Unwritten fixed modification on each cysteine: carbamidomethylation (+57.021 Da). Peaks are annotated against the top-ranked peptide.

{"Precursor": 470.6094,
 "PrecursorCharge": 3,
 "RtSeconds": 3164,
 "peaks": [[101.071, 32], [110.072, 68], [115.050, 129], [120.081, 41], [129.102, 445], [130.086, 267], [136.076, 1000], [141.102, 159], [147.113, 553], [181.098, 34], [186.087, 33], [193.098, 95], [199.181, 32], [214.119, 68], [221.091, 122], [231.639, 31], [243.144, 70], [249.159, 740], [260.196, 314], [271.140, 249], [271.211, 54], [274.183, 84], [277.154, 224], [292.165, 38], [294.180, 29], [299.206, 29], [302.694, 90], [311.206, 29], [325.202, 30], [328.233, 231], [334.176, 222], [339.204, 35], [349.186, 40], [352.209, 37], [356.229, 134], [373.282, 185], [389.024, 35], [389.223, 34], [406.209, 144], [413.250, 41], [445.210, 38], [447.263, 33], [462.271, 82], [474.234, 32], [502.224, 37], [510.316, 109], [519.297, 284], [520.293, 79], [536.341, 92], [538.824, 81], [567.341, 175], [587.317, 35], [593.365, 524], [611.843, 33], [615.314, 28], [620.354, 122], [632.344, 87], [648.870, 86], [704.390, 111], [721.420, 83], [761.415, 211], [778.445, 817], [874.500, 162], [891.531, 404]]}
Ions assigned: 147.113 y1 +K, 260.196 y2 +I, 373.282 y3 +L, 536.341 y4 +Y, 593.365 y5 +G, 721.420 y6 +Q, 778.445 y7 +G, 891.531 y8 +I, 567.341 y9 2+ +K[GG], 648.870 y10 2+ +Y, 277.154 b2 +IY, 519.297 b3 +K[GG], 129.102 y1-H2O, 130.086 y1-NH3, 704.390 y6-NH3, 761.415 y7-NH3, 874.500 y8-NH3, 249.159 a2, 186.087 int GQ, 193.098 int GY-CO, 221.091 int GY, 328.233 int K[GG]I-CO, 334.176 int GYL, 356.229 int K[GG]I, 406.209 int YK[GG], 413.250 int K[GG]IG, 447.263 int GYLI, 101.071 imm(Q), 136.076 imm(Y)
Match: IYK[GG]IGQGYLIK
Confidence: very high
Competing matches: none found
Mods: a diglycine remnant of ubiquitin on K3
Calculated monoisotopic mass: 1408.8078 Da
Matched intensity: 78%
Backbone bonds with an ion: 10 of 10
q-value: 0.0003
Protein's organism: Mus musculus
Order taken from the database: none

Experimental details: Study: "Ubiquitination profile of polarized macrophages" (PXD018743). The sample material stems from Mus musculus. The study profiles protein ubiquitination in mouse macrophages polarized by different stimuli. Macrophages treated with PBS (control), LPS (pro-inflammatory) or IL-4 (alternative stimulation) were subjected to ubiquitin-remnant (K-ε-GG) peptide enrichment and label-free LC-MS/MS, one run per condition. The sample: material: macrophages; treatment: vehicle (PBS); extract: K-ε-GG ubiquitin remnant peptide enrichment. Cleaved with trypsin. Instrument and fragmentation method: Q Exactive, HCD.